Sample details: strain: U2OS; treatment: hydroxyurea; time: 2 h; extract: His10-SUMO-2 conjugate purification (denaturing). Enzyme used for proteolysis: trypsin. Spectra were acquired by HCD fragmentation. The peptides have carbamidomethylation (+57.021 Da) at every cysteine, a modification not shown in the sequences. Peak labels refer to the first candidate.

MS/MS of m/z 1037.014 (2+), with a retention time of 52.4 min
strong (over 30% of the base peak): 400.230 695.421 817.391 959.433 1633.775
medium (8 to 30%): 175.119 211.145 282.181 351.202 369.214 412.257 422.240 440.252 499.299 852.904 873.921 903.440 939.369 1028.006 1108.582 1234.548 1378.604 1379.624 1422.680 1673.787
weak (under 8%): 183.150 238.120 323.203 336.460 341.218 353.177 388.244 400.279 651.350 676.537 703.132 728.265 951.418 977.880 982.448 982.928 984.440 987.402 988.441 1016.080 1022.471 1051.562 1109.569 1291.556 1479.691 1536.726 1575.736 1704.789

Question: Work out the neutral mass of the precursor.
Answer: 2072.013 Da, i.e. (m/z − 1.00728) × 2.

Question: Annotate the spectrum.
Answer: 175.119 y1; 183.150 a2; 211.145 b2; 282.181 b3; 341.218 a4; 351.202 b4-H2O; 369.214 b4; 400.230 y3; 412.257 a5; 422.240 b5-H2O; 440.252 b5; 499.299 y4; 651.350 b8; 695.421 y6; 817.391 y17^2; 852.904 y18^2; 1022.471 b12; 1028.006 precursor-H2O^2; 1051.562 y10; 1108.582 y11; 1378.604 b16; 1422.680 y14; 1479.691 y15; 1536.726 y16; 1633.775 y17; 1673.787 b19; 1704.789 y18

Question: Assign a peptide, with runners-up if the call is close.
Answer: PLASAPGGPGCGPGSDPVVPQR (prob. 0.99)

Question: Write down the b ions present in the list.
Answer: b2, b3, b4, b5, b8, b12, b16 and b19.

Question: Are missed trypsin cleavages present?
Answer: Count: 0.

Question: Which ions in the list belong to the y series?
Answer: y1, y3, y4, y6, y10, y11, y14, y15, y16, y17 and y18.